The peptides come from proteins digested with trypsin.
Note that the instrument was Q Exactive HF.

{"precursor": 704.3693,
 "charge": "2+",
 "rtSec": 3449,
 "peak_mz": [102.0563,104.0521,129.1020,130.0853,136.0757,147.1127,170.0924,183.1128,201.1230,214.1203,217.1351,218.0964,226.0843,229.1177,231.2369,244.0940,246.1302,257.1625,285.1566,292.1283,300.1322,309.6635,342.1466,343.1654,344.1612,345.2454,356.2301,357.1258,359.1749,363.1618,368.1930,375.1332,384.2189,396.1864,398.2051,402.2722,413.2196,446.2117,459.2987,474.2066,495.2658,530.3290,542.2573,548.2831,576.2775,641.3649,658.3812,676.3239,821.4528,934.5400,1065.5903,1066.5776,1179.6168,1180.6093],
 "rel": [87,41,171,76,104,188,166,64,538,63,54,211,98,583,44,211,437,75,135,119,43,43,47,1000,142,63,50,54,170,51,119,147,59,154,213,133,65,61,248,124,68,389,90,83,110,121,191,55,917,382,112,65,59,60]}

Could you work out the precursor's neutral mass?
1406.724 Da = 2 × (m/z − 1.00728).

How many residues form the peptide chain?
A total of 13 residues.

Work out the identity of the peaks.
147.1127 y1, 345.2454 y3, 402.2722 y4, 459.2987 y5, 530.3290 y6, 658.3812 y7, 821.4528 y8, 934.5400 y9, 1065.5903 y10, 1179.6168 y11, 229.1177 b2, 343.1654 b3, 474.2066 b4, 129.1020 y1-18, 130.0853 y1-17, 641.3649 y7-17, 201.1230 a2, 214.1203 internal GGV, 226.0843 internal EN-18, 244.0940 internal EN, 285.1566 internal AGGV, 292.1283 internal YQ, 357.1258 internal ENM-18, 359.1749 internal NMI, 375.1332 internal ENM, 102.0563 E immonium, 104.0521 M immonium, 136.0757 Y immonium

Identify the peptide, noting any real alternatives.
VENMIYQAGGVVK 99%

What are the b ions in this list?
b2, b3 and b4.

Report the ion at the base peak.
The signal at m/z 343.1654 is annotated b3: the first 3 residues (VEN), charge 1+.

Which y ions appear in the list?
y1, y3, y4, y5, y6, y7, y8, y9, y10 and y11.